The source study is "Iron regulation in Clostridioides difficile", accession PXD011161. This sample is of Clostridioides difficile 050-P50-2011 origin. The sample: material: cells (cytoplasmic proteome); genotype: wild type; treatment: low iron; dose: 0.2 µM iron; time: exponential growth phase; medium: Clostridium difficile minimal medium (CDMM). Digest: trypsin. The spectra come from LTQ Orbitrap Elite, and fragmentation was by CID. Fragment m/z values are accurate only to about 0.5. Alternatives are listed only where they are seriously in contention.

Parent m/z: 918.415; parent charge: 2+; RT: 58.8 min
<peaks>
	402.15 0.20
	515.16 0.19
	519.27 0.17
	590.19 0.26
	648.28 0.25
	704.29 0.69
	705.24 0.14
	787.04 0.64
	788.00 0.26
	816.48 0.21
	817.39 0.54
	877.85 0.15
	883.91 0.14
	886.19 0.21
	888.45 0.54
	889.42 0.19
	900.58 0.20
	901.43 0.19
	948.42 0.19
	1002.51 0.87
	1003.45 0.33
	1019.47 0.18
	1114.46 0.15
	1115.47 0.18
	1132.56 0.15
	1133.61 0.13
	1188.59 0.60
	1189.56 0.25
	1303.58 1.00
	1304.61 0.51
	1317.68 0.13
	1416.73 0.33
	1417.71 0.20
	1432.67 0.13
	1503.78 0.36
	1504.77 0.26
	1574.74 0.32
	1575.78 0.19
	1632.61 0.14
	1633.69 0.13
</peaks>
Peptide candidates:
1. NM[+15.9949]ASIDWNALNADAEGK | 99%
PTMs: oxidation on M2 | Molecular formula: C76H118N22O29S | Monoisotopic mass: 1834.8156 Da | Explained intensity: 85% | Bonds covered: 13 of 16
Annotation: b4-H2O (402.15); b5-H2O (515.16); y5 (519.27); y6 (590.19); b6 (648.28); y7 (704.29); y7 isotope (705.24); b7-H2O (816.48); y8 (817.39); y9 (888.45); y9 isotope (889.42); b8 (948.42); y10 (1002.51); y10 isotope (1003.45); b9 (1019.47); b10-H2O (1114.46); b10-NH3 (1115.47); b10 (1132.56); b10 isotope (1133.61); y11 (1188.59); y11 isotope (1189.56); y12 (1303.58); y12 isotope (1304.61); b12 (1317.68); y13 (1416.73); y13 isotope (1417.71); b13 (1432.67); y14 (1503.78); y14 isotope (1504.77); y15 (1574.74); y15 isotope (1575.78); b15 (1632.61); b15 isotope (1633.69)